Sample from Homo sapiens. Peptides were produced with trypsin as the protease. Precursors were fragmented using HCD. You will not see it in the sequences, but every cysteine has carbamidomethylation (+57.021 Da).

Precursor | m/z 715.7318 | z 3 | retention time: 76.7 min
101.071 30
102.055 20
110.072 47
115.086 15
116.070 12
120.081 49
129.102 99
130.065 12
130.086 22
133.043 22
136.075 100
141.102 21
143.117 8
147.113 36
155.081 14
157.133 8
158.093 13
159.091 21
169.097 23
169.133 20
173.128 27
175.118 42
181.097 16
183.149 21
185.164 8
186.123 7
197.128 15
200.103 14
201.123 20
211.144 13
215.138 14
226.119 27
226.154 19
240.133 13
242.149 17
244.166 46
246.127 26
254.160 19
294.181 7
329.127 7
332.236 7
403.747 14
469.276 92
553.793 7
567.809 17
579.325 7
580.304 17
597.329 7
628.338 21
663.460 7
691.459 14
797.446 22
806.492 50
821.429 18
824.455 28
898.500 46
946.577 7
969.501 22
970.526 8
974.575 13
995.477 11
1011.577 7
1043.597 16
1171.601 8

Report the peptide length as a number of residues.
Its length is 20 residues.

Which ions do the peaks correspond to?
147.113 is y(1) +K, 244.166 is y(2) +P, 469.276 is y(5) +PGA, 597.329 is y(6) +Q, 797.446 is y(8) +SI, 898.500 is y(9) +T, 1011.577 is y(10) +I, 1171.601 is y(11) +C, 254.160 is b(2) +RP, 691.459 is b(6), 806.492 is b(7) +D, 403.747 is b(7)^2, 974.575 is b(9) +PA, 567.809 is b(10)^2 +C, 129.102 is y(1)-H2O, 130.086 is y(1)-NH3, 226.154 is y(2)-H2O, 580.304 is y(6)-NH3, 663.460 is a(6), 946.577 is a(9), 226.119 is int(PGA), 329.127 is int(PAC), 101.071 is Q immonium, 133.043 is C(cam) immonium

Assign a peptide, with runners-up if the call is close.
* RPKPLVDPACITSIQPGAPK (0.99)